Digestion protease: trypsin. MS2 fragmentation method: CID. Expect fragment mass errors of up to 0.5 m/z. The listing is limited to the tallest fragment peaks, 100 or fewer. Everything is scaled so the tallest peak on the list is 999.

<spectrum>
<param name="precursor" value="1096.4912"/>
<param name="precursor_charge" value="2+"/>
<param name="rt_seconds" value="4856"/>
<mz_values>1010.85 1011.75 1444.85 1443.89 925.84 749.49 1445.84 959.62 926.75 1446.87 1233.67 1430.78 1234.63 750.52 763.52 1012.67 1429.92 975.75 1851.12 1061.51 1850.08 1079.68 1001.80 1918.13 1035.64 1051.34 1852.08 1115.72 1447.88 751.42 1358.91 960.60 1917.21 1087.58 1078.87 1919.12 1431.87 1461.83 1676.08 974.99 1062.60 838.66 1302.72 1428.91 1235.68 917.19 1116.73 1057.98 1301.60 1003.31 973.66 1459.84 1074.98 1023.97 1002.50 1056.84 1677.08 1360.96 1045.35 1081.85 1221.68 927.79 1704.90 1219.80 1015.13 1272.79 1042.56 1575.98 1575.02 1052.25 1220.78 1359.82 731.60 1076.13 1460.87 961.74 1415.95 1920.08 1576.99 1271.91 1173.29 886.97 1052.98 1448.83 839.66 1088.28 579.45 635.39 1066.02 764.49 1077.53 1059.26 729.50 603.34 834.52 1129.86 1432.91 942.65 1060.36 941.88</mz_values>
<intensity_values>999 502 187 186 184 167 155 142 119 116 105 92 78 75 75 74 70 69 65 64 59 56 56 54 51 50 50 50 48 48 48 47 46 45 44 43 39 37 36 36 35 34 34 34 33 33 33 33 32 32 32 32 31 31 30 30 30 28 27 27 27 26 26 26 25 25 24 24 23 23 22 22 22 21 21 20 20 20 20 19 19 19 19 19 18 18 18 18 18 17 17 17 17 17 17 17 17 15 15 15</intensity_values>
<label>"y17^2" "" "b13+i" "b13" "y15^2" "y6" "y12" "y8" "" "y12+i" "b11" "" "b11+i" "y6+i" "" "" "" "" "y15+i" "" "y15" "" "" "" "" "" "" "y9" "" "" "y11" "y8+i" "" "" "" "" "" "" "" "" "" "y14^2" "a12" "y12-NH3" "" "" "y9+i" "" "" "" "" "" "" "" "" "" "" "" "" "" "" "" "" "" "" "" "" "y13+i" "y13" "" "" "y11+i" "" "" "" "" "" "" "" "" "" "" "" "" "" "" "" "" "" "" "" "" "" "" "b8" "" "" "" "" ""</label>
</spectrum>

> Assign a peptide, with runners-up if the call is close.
{"GDAVC(pam)TESGWRPLPSC(cam)EEK": "high"}

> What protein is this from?
Complement factor H (CFH, P08603), residues 247 to 265.

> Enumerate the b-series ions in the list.
b8, b11 and b13.

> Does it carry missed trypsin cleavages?
Zero.

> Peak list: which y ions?
y6, y8, y9, y11, y12, y13, y14, y15 and y17.